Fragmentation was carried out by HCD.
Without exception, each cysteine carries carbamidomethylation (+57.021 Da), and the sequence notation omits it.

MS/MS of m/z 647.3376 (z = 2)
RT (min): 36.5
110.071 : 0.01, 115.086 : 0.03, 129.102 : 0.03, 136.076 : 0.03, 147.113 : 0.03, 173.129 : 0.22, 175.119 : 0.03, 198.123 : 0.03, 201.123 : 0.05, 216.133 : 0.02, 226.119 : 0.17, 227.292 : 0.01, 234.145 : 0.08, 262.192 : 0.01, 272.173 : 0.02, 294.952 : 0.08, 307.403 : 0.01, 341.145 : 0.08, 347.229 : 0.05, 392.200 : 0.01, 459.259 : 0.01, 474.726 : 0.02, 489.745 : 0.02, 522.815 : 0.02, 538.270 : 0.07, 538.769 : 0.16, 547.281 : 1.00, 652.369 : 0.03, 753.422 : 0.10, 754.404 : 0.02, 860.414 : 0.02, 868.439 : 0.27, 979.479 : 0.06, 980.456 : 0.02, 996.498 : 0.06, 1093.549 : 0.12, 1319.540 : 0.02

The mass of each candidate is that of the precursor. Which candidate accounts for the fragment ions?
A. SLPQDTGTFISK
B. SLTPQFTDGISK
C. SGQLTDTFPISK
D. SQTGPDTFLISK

Option A.

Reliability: 0.99
Marked peaks: y1-H2O at 129.102, y1 at 147.113, a2 at 173.129, int PQ-CO at 198.123, b2 at 201.123, y2-H2O at 216.133, int PQ at 226.119, y2 at 234.145, int PQD at 341.145, y3 at 347.229, y9-H2O^2+ at 489.745, y10-H2O^2+ at 538.270, y10-NH3^2+ at 538.769, y10^2+ at 547.281, y6 at 652.369, y7 at 753.422, y8 at 868.439, y9-NH3 at 979.479, y9 at 996.498, y10 at 1093.549